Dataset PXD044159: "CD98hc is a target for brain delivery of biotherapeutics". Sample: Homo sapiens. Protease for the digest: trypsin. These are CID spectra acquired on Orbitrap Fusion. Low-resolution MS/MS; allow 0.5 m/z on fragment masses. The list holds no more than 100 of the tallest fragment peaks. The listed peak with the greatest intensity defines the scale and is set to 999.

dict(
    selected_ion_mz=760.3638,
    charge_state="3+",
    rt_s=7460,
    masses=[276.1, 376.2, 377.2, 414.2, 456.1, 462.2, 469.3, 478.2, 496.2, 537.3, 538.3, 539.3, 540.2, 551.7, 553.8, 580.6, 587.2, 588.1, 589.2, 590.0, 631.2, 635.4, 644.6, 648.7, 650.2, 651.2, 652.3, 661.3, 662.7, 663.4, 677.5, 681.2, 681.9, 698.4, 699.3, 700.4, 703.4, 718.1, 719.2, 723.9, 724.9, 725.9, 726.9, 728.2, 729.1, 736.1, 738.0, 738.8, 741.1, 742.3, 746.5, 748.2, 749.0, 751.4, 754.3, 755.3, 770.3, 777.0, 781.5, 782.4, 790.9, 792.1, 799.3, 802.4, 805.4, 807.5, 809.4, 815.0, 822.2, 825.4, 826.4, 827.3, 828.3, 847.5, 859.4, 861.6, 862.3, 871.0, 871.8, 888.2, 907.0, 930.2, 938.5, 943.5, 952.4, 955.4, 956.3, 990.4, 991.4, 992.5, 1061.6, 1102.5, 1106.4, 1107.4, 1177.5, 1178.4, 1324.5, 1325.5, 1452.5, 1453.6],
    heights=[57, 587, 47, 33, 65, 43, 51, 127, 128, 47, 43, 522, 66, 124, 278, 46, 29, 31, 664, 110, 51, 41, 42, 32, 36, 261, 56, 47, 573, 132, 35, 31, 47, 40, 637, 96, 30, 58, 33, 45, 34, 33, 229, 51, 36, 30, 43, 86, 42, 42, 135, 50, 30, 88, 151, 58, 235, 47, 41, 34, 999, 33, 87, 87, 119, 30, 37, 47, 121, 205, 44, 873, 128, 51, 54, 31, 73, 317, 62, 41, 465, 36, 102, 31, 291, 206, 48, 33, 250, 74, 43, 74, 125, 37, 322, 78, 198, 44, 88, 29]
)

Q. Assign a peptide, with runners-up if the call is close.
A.
1. (tmt)-FC(cam)NPGWDAFQGAC(cam)YK(tmt) (0.99)

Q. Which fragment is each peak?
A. {"y1": 376.2, "y5++": 414.2, "y6++": 478.2, "b6++": 496.2, "b2": 537.3, "y2": 539.3, "y2 isotope": 540.2, "y7++": 551.7, "b7++": 553.8, "y8++": 587.2, "b8++": 589.2, "b3": 651.2, "b3 isotope": 652.3, "b9++": 662.7, "y3": 699.3, "y3 isotope": 700.4, "b10++": 726.9, "y10++": 738.0, "b11-H2O++": 746.5, "b4": 748.2, "precursor-H2O+++": 754.3, "y4": 770.3, "b12++": 790.9, "b5": 805.4, "y5": 827.3, "y5 isotope": 828.3, "b13++": 871.0, "y6-NH3": 938.5, "y6": 955.4, "y6 isotope": 956.3, "b6": 991.4, "b6 isotope": 992.5, "y7": 1102.5, "b7": 1106.4, "b7 isotope": 1107.4, "b8": 1177.5, "b8 isotope": 1178.4, "b9": 1324.5, "b9 isotope": 1325.5, "b10": 1452.5, "b10 isotope": 1453.6}

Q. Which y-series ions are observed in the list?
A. y1, y2, y3, y4, y5, y6, y7, y8 and y10.